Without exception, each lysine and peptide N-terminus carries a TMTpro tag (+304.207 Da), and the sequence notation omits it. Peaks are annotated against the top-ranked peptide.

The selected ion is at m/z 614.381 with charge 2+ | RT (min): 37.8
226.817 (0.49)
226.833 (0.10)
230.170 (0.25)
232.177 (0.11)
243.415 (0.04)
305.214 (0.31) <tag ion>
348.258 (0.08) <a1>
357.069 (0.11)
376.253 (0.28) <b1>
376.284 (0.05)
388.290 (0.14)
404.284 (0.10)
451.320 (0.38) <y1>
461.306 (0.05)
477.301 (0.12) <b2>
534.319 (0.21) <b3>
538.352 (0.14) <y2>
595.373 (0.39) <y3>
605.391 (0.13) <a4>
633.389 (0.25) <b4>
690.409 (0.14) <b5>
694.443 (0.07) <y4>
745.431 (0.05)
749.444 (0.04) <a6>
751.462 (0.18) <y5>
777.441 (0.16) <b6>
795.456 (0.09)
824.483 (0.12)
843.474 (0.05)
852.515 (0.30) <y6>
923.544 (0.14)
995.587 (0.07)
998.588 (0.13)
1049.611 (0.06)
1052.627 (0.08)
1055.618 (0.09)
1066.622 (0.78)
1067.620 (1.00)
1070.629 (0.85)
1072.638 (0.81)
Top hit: ATGVGSK, probability 99%
Modifications: only the fixed ones | Chemical formula: C41[13C]14H96N10[15N]4O16 | Monoisotopic mass: 1226.7480 Da | Share of listed intensity explained: 36% | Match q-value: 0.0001 | Protein match: Copper-transporting ATPase copA (copA, Q6ML02) | Position in protein: 305-311 | Residues whose order the peaks leave open: none

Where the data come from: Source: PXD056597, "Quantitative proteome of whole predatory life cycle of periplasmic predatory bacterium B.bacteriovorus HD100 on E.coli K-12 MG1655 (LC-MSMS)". The sample comes from Bdellovibrio bacteriovorus HD100. Experimental condition: strain: HD100 and K-12 MG1655; material: cell pellet; genotype: wild type; medium: Ca/HEPES buffer. Proteins were cut into peptides with trypsin. Data were collected on Orbitrap Fusion Lumos.